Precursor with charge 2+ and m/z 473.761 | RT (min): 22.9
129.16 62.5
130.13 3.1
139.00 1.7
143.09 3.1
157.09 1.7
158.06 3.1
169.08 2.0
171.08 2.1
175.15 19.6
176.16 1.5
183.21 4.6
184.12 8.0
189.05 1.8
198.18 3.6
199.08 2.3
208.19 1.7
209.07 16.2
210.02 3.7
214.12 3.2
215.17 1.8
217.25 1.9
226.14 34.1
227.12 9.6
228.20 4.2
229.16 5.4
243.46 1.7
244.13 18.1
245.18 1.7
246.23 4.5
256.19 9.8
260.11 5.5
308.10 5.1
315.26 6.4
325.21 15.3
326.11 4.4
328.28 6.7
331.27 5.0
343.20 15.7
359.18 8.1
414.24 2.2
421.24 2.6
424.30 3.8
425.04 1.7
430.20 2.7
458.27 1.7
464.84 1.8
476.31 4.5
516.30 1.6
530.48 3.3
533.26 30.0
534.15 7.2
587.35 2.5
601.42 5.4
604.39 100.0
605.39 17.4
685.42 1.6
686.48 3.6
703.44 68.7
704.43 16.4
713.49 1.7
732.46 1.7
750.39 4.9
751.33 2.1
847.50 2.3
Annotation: 604.39 = y(6) | 703.44 = y(7) | 226.14 = b(2)-H2O | 533.26 = y(5) | 175.15 = y(1) | 244.13 = b(2) | 605.39 = y(6) isotope | 704.43 = y(7) isotope | 343.20 = b(3) | 325.21 = b(3)-H2O | 534.15 = y(5) isotope | 328.28 = y(3)-NH3 | 315.26 = a(3) | 229.16 = y(2)-NH3 | 476.31 = y(4) | 246.23 = y(2) | 158.06 = y(1)-NH3 | 587.35 = y(6)-NH3 | 414.24 = b(4)
Candidate peptides:
* DKVAGMVAR - 0.99
Modifications: none
Intensity explained: 63%
Cleavages seen: 6 of 8
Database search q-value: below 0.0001
Observed mass: 945.507 Da

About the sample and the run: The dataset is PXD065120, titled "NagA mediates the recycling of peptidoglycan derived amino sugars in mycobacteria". Organism(s): Mycolicibacterium smegmatis. The protease here was trypsin. Acquired on Orbitrap Fusion. Fragment tolerance: 0.5 m/z.